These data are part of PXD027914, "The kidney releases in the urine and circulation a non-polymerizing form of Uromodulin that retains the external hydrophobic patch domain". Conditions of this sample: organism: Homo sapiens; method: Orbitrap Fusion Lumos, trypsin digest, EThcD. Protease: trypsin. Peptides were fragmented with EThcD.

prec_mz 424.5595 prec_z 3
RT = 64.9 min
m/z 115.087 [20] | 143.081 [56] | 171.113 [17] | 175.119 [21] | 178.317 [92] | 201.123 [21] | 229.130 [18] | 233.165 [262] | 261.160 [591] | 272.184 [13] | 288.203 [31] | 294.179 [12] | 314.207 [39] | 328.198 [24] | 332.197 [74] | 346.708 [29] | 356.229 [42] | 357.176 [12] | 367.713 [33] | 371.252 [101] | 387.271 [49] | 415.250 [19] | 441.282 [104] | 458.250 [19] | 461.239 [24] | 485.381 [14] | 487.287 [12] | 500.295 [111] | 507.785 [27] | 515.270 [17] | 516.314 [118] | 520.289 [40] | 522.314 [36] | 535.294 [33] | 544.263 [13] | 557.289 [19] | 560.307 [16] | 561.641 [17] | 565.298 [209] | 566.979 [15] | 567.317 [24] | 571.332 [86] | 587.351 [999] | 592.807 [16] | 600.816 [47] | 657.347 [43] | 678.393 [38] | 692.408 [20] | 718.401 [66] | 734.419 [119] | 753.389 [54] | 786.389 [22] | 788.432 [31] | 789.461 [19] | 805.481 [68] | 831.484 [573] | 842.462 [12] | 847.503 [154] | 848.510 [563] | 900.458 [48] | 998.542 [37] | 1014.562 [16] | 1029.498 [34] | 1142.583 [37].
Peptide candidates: {"AADVLEHFELK": 0.45, "AADVIEHFELK": 0.45}
Fragment ions for the first candidate:
a2 115.087
b2 143.081
b4 357.176
y7(2+) 458.250
c5 487.287
y8(2+) 507.785
z4 520.289
z9(2+) 557.289
y9(2+) 565.298
z10(2+) 592.807
y10(2+) 600.816
z5 657.347
c7 753.389
z6 786.389
c8 900.458
z8 998.542
y8 1014.562
c9 1029.498
c10 1142.583
Likely also present: LFAEVLR, charge 2, m/z 424.26; its peaks: y1 175.119, b2 261.160, y2 288.203, b3 332.197, y3 387.271, b4 461.239, y4 516.314, b5 560.307, y5 587.351, y6 734.419